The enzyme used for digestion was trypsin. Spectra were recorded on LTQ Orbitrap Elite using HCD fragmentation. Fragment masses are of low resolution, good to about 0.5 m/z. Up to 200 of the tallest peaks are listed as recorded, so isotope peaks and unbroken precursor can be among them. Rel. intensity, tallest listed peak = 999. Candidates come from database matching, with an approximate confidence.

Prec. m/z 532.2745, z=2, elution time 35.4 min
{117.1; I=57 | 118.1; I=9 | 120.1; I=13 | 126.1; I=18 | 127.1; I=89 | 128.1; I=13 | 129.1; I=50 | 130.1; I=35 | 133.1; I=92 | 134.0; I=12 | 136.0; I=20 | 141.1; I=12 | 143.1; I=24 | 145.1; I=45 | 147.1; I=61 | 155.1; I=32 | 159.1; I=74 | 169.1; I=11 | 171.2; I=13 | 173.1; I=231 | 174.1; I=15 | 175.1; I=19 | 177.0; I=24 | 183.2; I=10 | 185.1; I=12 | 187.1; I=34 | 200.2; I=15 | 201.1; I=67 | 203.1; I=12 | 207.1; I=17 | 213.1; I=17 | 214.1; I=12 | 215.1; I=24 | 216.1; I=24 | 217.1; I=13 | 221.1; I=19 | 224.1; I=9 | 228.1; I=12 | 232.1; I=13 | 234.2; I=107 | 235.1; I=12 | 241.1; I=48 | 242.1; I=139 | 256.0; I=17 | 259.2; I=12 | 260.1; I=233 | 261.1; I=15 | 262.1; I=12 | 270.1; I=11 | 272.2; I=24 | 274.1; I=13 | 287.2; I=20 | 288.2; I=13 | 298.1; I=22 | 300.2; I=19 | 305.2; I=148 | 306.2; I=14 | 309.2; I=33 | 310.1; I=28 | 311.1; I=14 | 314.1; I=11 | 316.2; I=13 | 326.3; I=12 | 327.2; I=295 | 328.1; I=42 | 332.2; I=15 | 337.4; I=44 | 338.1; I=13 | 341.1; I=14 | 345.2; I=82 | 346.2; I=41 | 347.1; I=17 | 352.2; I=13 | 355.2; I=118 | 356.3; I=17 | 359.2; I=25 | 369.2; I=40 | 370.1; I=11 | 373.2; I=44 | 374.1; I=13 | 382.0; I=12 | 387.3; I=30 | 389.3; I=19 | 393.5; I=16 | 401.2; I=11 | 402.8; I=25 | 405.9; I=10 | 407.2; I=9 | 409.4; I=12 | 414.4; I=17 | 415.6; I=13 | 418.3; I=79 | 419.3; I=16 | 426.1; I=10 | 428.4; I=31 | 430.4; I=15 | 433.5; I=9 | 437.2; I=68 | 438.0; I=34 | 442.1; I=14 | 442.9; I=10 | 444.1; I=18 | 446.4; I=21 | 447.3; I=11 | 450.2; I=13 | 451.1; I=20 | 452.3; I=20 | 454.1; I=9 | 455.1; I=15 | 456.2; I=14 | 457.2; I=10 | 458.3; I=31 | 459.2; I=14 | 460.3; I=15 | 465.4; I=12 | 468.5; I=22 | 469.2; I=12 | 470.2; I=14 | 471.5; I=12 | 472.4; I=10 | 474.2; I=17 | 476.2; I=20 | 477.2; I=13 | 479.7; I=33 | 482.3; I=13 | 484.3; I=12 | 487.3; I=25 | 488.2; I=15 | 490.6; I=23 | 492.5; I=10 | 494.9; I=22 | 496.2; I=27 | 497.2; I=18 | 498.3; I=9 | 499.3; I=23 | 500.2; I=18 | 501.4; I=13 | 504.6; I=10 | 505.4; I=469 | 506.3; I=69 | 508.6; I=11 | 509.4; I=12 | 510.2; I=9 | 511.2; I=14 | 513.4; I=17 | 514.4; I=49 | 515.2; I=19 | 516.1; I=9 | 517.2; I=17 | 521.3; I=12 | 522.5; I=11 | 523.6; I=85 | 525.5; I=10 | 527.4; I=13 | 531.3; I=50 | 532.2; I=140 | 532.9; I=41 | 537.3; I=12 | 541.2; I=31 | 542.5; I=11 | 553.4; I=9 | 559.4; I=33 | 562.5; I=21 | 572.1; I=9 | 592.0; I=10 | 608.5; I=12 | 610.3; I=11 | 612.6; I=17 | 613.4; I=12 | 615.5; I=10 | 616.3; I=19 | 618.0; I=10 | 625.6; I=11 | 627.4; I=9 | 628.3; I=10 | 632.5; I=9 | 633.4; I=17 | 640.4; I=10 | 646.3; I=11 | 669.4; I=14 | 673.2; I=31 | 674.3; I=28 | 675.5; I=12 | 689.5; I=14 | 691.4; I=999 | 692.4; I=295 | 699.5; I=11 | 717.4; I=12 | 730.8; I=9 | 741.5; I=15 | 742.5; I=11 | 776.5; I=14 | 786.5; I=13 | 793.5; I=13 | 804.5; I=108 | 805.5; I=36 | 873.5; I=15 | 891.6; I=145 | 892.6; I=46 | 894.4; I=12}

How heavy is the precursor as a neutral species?
Multiplying (m/z − 1.00728) by 2 gives a neutral mass of 1062.534 Da.

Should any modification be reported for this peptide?
No, nothing to report.

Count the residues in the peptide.
Residue count: 10.

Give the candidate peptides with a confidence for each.
GDSLWSIASK (confidence 0.99)

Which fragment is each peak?
691.4 [y6], 505.4 [y5], 692.4 [y6 13C], 260.1 [b3], 173.1 [b2], 305.2 [y3], 891.6 [y8], 242.1 [b3-H2O], 355.2 [b4-H2O], 804.5 [y7], 234.2 [y2], 523.6 [precursor-H2O^2], 345.2 [a4], 418.3 [y4], 159.1 [Imm-W], 506.3 [y5 13C], 147.1 [y1], 129.1 [y1-H2O], 892.6 [y8 13C], 145.1 [a2], 373.2 [b4], 805.5 [y7 13C], 559.4 [b5], 155.1 [b2-H2O], 541.2 [b5-H2O], 487.3 [y5-H2O], 356.3 [b4-H2O 13C], 419.3 [y4 13C], 374.1 [b4 13C]

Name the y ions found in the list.
y1, y2, y3, y4, y5, y6, y7 and y8.

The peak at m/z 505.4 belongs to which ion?
The peak at m/z 505.4 belongs to y5, i.e. the last 5 residues (SIASK), charge 1+.

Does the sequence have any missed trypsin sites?
Zero missed sites.

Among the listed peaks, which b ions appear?
b2, b3, b4 and b5.